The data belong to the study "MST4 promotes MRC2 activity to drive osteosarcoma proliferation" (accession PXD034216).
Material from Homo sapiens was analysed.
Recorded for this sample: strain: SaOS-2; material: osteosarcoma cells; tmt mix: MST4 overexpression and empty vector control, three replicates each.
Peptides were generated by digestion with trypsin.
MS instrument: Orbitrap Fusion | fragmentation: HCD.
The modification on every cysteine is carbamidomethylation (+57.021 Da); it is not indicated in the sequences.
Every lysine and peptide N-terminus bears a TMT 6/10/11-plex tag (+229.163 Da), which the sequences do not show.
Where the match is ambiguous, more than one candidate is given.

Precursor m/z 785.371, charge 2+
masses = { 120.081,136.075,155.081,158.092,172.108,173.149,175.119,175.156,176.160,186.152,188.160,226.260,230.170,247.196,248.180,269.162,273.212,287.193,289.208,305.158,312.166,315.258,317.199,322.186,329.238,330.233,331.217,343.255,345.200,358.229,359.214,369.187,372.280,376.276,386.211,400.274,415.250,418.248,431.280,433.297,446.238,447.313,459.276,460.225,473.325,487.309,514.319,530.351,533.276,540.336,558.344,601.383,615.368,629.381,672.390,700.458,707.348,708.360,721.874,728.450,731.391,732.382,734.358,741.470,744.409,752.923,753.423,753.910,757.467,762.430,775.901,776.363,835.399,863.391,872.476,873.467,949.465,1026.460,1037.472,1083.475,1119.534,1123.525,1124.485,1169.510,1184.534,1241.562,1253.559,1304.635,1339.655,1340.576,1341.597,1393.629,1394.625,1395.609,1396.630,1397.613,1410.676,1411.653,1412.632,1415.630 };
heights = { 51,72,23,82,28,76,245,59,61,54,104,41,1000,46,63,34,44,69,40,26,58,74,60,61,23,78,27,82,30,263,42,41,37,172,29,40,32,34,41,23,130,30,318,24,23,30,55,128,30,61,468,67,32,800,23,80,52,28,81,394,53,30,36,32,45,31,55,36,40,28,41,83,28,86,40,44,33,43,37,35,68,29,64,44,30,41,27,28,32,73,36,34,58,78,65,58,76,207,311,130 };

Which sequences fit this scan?
- SESGGSEYGTGPGR [99%]

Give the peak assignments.
| m/z | ion |
|---|---|
| 175.119 | y1+ |
| 386.211 | y4+ |
| 707.348 | y7+ |
| 1037.472 | y11+ |
| 1124.485 | y12+ |
| 1253.559 | y13+ |
| 317.199 | b1+ |
| 446.238 | b2+ |
| 533.276 | b3+ |
| 734.358 | b6+ |
| 863.391 | b7+ |
| 1026.460 | b8+ |
| 1083.475 | b9+ |
| 1184.534 | b10+ |
| 1241.562 | b11+ |
| 1395.609 | b13+ |
| 158.092 | y1-NH3+ |
| 312.166 | y3-NH3+ |
| 369.187 | y4-NH3+ |
| 289.208 | a1+ |
| 418.248 | a2+ |
| 835.399 | a7+ |
| 776.363 | precursor-H2O++ |
| 136.075 | Y immonium |
| 230.170 | tag ion |

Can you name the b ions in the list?
b1, b2, b3, b6, b7, b8, b9, b10, b11 and b13.

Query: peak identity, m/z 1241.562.
That's b11+ at m/z 1241.562, in other words the first 11 residues (SESGGSEYGTG), charge 1+.

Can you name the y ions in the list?
y1, y4, y7, y11, y12 and y13.

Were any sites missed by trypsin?
Missed cleavages: none.